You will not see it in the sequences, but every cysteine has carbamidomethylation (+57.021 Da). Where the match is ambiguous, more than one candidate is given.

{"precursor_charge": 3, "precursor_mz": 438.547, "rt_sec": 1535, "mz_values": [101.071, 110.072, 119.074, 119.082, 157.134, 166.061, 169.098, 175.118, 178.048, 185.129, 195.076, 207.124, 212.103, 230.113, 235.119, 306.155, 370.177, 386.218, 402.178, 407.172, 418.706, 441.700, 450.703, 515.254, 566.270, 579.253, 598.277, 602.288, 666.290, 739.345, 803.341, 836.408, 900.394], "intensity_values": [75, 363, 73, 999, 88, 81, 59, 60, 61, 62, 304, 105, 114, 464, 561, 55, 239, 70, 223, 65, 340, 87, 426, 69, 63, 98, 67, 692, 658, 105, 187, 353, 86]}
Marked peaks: immonium Q 101.071, immonium H 110.072, y1 175.118, b2-H2O 212.103, b2 230.113, int(APH) 306.155, y6-CH4SO++ 370.177, y6++ 402.178, y7-CH4SO++ 418.706, y7-H2O++ 441.700, y7++ 450.703, y4-CH4SO 515.254, y4 579.253, y10-NH3++ 598.277, y5-CH4SO 602.288, y5 666.290, y6-CH4SO 739.345, y6 803.341, y7 900.394
Rank 1: TQLAPHSEQM(+15.99)R (confident)
Modifications: oxidation on M10 | Monoisotopic mass: 1312.6194 Da | Explained intensity: 60% | Backbone bonds with an ion: 6 of 10 | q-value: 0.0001 | Order not fixed by the main ion series: T1-Q2, L3-A4, E8-M10

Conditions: Protease for the digest: trypsin. The instrument used was Q Exactive Plus.